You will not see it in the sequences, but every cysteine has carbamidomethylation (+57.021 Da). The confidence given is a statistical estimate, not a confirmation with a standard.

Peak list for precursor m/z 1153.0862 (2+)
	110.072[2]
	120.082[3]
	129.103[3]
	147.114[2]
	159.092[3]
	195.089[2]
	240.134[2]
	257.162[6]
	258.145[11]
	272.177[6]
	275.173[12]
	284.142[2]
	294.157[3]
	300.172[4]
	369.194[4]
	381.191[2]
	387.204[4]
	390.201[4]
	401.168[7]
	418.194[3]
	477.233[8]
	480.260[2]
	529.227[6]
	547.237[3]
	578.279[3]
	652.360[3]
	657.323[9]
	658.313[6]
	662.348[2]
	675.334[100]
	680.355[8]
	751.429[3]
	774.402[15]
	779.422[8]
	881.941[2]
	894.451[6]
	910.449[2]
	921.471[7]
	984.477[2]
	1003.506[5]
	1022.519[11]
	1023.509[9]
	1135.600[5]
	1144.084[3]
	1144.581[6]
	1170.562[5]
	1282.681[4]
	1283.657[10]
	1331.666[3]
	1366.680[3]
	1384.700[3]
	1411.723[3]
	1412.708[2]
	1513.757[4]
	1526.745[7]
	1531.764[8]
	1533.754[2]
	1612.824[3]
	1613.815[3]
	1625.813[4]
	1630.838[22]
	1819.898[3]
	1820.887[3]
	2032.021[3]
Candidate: WLSVGHVDEFLTFVPTSDQK - high, 99%
Mods: none; Mass error: +6.6 ppm; Explained intensity: 92%; Cleavages seen: 18 of 19; Organism: Homo sapiens
Assignments: 110.072: imm(H) | 120.082: imm(F) | 129.103: y1-H2O | 147.114: y1 | 159.092: imm(W) | 195.089: internal GH | 257.162: y2-H2O | 258.145: y2-NH3 | 272.177: a2 | 275.173: y2 | 294.157: internal VGH | 300.172: b2 | 369.194: b3-H2O | 381.191: internal SVGH | 387.204: b3 | 390.201: y3 | 401.168: internal PTSD | 477.233: y4 | 529.227: internal PTSDQ | 578.279: y5 | 652.360: a6 | 657.323: y6-H2O | 658.313: y6-NH3 | 662.348: b6-H2O | 675.334: y6 | 680.355: b6 | 751.429: a7 | 774.402: y7 | 779.422: b7 | 881.941: y15^2 | 894.451: b8 | 910.449: y16^2 | 921.471: y8 | 1003.506: y18^2 | 1022.519: y9 | 1135.600: y10 | 1144.084: precursor-H2O^2 | 1144.581: precursor-NH3^2 | 1170.562: b10 | 1282.681: y11 | 1283.657: b11 | 1366.680: b12-H2O | 1384.700: b12 | 1411.723: y12 | 1513.757: b13-H2O | 1526.745: y13 | 1531.764: b13 | 1612.824: b14-H2O | 1613.815: b14-H2O isotope | 1625.813: y14 | 1630.838: b14 | 1819.898: y16 | 1820.887: y16 isotope

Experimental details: The sample material stems from Homo sapiens. Precursors were fragmented using HCD.